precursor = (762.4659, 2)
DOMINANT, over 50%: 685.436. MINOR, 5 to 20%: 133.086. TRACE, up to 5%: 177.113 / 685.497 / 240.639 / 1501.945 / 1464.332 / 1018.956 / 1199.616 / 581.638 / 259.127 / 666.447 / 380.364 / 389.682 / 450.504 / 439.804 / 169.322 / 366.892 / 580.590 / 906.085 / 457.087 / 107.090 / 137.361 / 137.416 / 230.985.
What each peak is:
685.436 → y6
Candidates:
1) (+229.16)-LGERGPQILGVR (0.60)
Neutral mass: 1522.917 Da

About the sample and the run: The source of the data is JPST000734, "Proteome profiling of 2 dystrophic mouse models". The origin of the sample is Mus musculus. Sample conditions: strain: C57BL/6 background; material: tibialis anterior muscle; health: mixed: healthy and Duchenne muscular dystrophy models; multiplexed genotypes: wild type, mdx, mdx52 (3 mice each); fraction: IEF fraction 13. Proteins were cut into peptides with trypsin. Precursors were fragmented using HCD; instrument: Q Exactive.